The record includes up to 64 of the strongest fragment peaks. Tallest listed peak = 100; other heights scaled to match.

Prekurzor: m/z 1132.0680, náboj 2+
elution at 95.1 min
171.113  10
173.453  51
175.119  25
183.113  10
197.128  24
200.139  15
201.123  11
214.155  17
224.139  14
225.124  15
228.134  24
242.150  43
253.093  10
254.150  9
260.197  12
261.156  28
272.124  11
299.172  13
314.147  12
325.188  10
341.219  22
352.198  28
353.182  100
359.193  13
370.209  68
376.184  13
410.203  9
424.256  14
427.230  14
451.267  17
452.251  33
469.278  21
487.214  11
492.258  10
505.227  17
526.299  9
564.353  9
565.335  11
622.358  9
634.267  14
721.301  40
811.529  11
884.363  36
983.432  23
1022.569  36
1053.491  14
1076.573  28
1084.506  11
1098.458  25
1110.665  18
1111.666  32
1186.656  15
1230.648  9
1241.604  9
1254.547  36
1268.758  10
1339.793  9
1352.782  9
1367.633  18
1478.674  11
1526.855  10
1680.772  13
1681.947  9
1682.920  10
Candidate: QLQVLGQQIGVDVYSEEDNK via the M+1 peak, 0.90
Mods: none
Elemental formula: C97H156N26O36
Calculated monoisotopic mass: 2261.1176 Da
Explained intensity: 63%
Residues the ladder does not order: Q1-L2, G6-Q8, G10-V11, N19-K20
Assigned peaks:
171.113 → LG internal
200.139 → QV-CO internal
214.155 → a2
224.139 → b2-H2O
225.124 → b2-NH3
228.134 → QV internal
242.150 → b2
261.156 → y2
272.124 → GVD internal
299.172 → LGQ internal
314.147 → GQQ internal
341.219 → LQV internal
352.198 → b3-H2O
353.182 → b3-NH3
370.209 → b3
376.184 → y3
427.230 → LGQQ internal
451.267 → b4-H2O
452.251 → b4-NH3
469.278 → b4
487.214 → y4-H2O
505.227 → y4
564.353 → b5-H2O
565.335 → b5-NH3
622.358 → b6-NH3
634.267 → y5
721.301 → y6
884.363 → y7
983.432 → y8
1098.458 → y9
1254.547 → y11
1367.633 → y12
1478.674 → y13-NH3
1680.772 → y15

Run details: The sample was taken from Fusobacterium nucleatum subsp. nucleatum ATCC 23726. Sample details: strain: ATCC 23726; material: cells; genome: NZ_CP028109.1. Digestion enzyme: trypsin. Precursors were fragmented using HCD; instrument: Orbitrap Fusion.